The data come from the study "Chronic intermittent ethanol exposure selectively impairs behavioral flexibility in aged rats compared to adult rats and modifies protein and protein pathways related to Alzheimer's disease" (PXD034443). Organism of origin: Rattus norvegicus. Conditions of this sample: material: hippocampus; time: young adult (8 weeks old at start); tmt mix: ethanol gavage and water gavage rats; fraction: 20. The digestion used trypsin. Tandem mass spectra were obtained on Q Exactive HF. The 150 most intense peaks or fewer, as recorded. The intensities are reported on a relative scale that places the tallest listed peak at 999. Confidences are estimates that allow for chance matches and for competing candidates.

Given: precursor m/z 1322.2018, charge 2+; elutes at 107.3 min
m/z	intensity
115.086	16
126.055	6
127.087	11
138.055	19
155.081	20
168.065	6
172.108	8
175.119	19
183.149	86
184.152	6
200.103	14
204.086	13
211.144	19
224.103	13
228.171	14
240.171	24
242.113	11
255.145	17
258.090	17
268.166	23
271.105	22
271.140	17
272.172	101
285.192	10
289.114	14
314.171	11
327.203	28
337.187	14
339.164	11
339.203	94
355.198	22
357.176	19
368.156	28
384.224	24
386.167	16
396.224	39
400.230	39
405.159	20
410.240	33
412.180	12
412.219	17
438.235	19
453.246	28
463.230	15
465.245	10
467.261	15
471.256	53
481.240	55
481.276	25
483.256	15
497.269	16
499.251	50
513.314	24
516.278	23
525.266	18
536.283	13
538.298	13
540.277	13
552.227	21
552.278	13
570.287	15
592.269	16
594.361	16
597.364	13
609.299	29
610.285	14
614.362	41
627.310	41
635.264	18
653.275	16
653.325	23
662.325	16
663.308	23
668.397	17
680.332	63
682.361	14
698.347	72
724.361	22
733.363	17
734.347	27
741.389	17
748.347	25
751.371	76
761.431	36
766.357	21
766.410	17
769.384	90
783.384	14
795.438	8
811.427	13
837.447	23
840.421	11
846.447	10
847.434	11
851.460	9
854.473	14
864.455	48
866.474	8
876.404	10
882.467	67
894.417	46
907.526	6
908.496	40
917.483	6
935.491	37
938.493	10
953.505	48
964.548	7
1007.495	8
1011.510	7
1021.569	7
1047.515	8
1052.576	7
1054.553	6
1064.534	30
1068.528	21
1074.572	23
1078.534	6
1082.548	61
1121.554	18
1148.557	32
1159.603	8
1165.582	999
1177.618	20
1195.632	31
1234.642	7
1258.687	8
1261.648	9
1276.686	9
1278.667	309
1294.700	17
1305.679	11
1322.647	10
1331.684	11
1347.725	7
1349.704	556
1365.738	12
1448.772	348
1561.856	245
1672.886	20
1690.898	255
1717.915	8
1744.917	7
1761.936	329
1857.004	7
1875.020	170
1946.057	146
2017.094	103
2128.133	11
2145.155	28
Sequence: SGSGPIQAALAELVALPC(cam)FFTLQPR
Estimated confidence: 99%
Modified residues: carbamidomethylation on C18 | Molecular formula: C120H191N31O34S | Precursor mass error: +0.0 ppm | Intensity explained: 85% | Backbone bonds with an ion: 21 of 24 | Measured neutral mass: 2642.389 Da
Peak annotations: 1165.582 is y9 | 1349.704 is y11 | 1448.772 is y12 | 1761.936 is y15 | 1278.667 is y10 | 1690.898 is y14 | 1561.856 is y13 | 1875.020 is y16 | 1946.057 is y17 | 2017.094 is y18 | 272.172 is y2 | 339.203 is internal PIQ | 769.384 is b9 | 183.149 is internal PI-28 | 751.371 is b9-18 | 698.347 is b8 | 882.467 is b10 | 680.332 is b8-18 | 1082.548 is b12 | 481.240 is b6-18 | 471.256 is a6 | 499.251 is b6 | 864.455 is b10-18 | 953.505 is b11 | 627.310 is b7 | 614.362 is y5 | 908.496 is y7 | 396.224 is internal GPIQ | 400.230 is y3 | 935.491 is b11-18 | 761.431 is y6 | 410.240 is internal PIQA | 1148.557 is y9-17 | 1195.632 is b13 | 1064.534 is b12-18 | 609.299 is b7-18 | 327.203 is internal AALA | 368.156 is b5-18 | 2145.155 is y19 | 481.276 is internal PIQAA | 513.314 is y4 | 384.224 is internal IQAA | 268.166 is internal GPI | 837.447 is y14-17^2+ | 271.105 is b4-18 | 355.198 is internal SGPI | 1068.528 is y8 | 766.357 is internal PC(cam)FFTL | 552.227 is internal PC(cam)FF | 1672.886 is y14-18 | 1177.618 is b13-18 | 405.159 is internal PC(cam)F | 155.081 is internal GP | 211.144 is internal PI | 175.119 is y1 | 271.140 is internal QAA | 255.145 is y2-17 | 1294.700 is b14 | 258.090 is internal PC(cam) | 741.389 is a9 | 386.167 is b5 | 594.361 is internal PIQAAL | 653.275 is internal PC(cam)FFT | 854.473 is a10 | 289.114 is b4 | 200.103 is internal QA | 610.285 is b7-17 | 224.103 is internal SGP-18 | 1365.738 is b15 | 2128.133 is y19-17 | 1331.684 is y11-18 | 242.113 is internal SGP | 127.087 is internal GP-28 | 314.171 is internal LAE | 1276.686 is b14-18 | 1261.648 is y10-17 | 172.108 is internal QA-28 | 1857.004 is y16-18 | 1744.917 is y15-17 | 1347.725 is b15-18 | 1054.553 is a12 | 184.152 is internal PI-28 isotope